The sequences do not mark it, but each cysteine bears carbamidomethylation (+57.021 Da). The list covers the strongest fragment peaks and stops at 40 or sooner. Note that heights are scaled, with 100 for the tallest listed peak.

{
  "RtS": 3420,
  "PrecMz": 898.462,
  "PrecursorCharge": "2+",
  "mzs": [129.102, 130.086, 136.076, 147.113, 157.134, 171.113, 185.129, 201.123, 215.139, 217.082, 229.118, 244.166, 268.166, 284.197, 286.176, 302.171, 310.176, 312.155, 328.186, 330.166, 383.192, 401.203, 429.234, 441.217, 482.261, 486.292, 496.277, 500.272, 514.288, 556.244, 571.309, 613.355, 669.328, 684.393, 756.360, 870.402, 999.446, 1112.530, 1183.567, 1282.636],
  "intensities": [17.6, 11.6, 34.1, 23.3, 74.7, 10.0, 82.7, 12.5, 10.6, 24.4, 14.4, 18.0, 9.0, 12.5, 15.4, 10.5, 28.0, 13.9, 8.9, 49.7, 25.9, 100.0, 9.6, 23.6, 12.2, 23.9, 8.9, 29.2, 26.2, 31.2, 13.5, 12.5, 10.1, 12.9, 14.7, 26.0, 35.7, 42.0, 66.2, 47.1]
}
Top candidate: AITDIVALENSLDMYK
Est. probability: 99%
Mods: none; Monoisotopic mass: 1794.9074 Da; Matched intensity: 92%; Cleavages seen: 14 of 15; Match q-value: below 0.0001; From protein: Type II secretion system core protein G (epsG, B6EGP0); Order not shown by the fragments: A1-I2
Marked peaks: 401.203 = b4; 185.129 = b2; 157.134 = a2; 1183.567 = y10; 330.166 = int ITD; 1282.636 = y11; 1112.530 = y9; 999.446 = y8; 136.076 = immonium Y; 556.244 = y4; 310.176 = y2; 514.288 = b5; 870.402 = y7; 383.192 = b4-H2O; 217.082 = int TD; 486.292 = a5; 441.217 = y3; 147.113 = y1; 129.102 = y1-H2O; 286.176 = b3; 756.360 = y6; 229.118 = int DI; 312.155 = int ITD-H2O; 684.393 = b7; 201.123 = int SL; 613.355 = b6; 284.197 = int IVA; 130.086 = y1-NH3; 215.139 = int IT; 669.328 = y5; 171.113 = int VA; 429.234 = int TDIV; 268.166 = b3-H2O; 496.277 = b5-H2O; 328.186 = int DIV

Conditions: Taxonomy: Aliivibrio salmonicida LFI1238. Recorded for this sample: strain: LFI1238; medium: minimal medium with 1% beta-chitin as sole carbon source; time: mid-exponential phase. Digestion enzyme: trypsin. The spectra come from Q Exactive, and fragmentation was by HCD.